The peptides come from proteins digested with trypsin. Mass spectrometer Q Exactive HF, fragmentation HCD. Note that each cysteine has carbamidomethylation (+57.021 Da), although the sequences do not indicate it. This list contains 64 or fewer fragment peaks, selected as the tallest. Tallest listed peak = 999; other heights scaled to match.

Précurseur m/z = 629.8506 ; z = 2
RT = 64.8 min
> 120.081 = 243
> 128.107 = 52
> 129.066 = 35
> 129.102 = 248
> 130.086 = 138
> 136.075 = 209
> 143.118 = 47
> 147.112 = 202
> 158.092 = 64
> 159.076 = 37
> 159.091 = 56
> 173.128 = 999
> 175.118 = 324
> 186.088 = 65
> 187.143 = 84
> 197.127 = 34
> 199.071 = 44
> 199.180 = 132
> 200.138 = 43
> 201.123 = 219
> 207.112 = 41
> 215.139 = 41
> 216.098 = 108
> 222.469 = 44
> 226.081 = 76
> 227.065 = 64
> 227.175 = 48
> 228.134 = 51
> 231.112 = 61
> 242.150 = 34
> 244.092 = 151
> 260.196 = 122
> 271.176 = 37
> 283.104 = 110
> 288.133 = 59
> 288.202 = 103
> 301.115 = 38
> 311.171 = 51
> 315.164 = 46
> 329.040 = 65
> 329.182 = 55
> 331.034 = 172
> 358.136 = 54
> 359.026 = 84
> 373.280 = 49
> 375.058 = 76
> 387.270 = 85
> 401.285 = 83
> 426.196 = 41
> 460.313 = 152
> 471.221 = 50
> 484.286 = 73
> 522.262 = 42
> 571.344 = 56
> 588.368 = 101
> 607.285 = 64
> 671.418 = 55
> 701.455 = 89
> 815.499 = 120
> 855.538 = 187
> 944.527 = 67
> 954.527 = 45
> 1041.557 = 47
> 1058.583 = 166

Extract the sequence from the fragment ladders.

The 2+ precursor ion, m/z 629.8506, has neutral mass 1257.687 Da.

The y series goes from the C-terminus, and its starting value is water plus a proton (19.018):
y1 147.112: +128.094 = K
y2 260.196: +113.084 = L/I
y3 373.280: +113.084 = L/I
y4 460.313: +87.033 = S
y5 588.368: +128.055 = Q
y6 701.455: +113.087 = L/I
y7 815.499: +114.044 = N
y8 944.527: +129.028 = E
y9 1058.583: +114.056 = N
Subtracting the last y ion from MH+: 200.11 = tentatively L/I + S, or T + V, order unknown

b series (read from the N-terminus; start 1.007, a proton):
b2 201.123: +200.116 = tentatively L/I + S, or T + V, order unknown
b3 315.164: +114.041 = N

These singly charged ions give only part of the sequence: [200.116 Da]NENLQSLLK. Mass does not tell L from I, so L stands for either.

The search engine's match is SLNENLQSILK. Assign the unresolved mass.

SL accounts for the 200.116 gap (calc. 200.116).
The whole peptide comes to 1257.693 Da, against 1257.687 measured.

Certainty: 0.99
Peak annotations: y1-18 (129.102); y1-17 (130.086); y1 (147.112); a2 (173.128); b2 (201.123); y2 (260.196); LQS-18 internal (311.171); b3 (315.164); LQS internal (329.182); NEN internal (358.136); y3 (373.280); b4-18 (426.196); y4 (460.313); LNEN internal (471.221); y5-17 (571.344); y5 (588.368); y6 (701.455); y7 (815.499); y8 (944.527); y9-17 (1041.557); y9 (1058.583)